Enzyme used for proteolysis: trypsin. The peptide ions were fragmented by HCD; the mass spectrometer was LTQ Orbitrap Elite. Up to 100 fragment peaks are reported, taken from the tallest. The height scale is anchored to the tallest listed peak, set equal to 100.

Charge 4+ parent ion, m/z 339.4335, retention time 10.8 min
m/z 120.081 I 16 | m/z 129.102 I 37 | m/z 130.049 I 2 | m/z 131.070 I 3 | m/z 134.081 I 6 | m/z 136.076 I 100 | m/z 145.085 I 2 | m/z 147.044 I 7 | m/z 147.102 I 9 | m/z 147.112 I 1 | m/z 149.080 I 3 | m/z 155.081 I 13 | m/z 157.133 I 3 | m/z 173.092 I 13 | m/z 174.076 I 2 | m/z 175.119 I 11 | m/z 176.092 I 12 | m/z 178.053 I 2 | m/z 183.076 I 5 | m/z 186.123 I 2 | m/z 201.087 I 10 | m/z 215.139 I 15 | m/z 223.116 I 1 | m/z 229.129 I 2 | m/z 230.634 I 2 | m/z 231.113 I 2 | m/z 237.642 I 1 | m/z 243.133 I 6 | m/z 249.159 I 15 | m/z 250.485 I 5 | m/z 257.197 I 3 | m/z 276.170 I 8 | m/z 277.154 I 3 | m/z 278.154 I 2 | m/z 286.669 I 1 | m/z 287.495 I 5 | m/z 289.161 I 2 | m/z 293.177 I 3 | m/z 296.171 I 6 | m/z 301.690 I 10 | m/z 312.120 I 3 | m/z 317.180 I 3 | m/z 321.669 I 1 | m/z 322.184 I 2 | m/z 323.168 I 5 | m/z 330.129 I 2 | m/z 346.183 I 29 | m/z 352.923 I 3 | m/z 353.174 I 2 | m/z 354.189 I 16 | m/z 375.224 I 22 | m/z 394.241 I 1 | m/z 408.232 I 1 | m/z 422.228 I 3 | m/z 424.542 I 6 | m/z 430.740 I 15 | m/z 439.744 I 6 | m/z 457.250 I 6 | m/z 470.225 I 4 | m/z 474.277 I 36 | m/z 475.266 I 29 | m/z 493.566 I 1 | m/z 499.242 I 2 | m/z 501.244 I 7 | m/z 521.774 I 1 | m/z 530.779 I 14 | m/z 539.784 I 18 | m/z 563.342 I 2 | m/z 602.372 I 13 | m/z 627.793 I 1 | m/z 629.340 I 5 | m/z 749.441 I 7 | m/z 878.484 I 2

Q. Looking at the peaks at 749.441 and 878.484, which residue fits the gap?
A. Difference 129.043, in line with glutamate (E) (residue mass 129.043).

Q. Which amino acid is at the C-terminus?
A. Arginine, i.e. R.

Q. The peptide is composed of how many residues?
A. Its length is 11 residues.

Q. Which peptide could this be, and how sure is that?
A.
1. YLEAEFKKGNR - 0.99

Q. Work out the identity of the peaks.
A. 120.081 = Imm-F; 136.076 = Imm-Y; 145.085 = y2^2; 173.092 = int. EA-28; 175.119 = y1; 183.076 = int. EA-18; 186.123 = int. KG; 201.087 = int. EA; 215.139 = int. LE-28; 229.129 = y4-17^2; 237.642 = y4^2; 243.133 = int. LE; 249.159 = a2; 250.485 = y6^3; 257.197 = int. KK; 276.170 = int. FK; 277.154 = b2; 289.161 = y2; 293.177 = y5-17^2; 301.690 = y5^2; 312.120 = int. EAE-18; 317.180 = y8^3; 330.129 = int. EAE; 346.183 = y3; 375.224 = y6^2; 430.740 = y7-18^2; 439.744 = y7^2; 457.250 = y4-17; 474.277 = y4; 475.266 = y8^2; 530.779 = y9-18^2; 539.784 = y9^2; 602.372 = y5; 749.441 = y6; 878.484 = y7

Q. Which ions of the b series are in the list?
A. b2.

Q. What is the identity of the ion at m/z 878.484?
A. m/z 878.484 represents y7, namely the last 7 residues (EFKKGNR), charge 1+.

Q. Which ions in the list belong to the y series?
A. y1, y2, y3, y4, y5, y6, y7, y8 and y9.

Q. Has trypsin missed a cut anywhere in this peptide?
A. Missed after K7 and K8; count 2.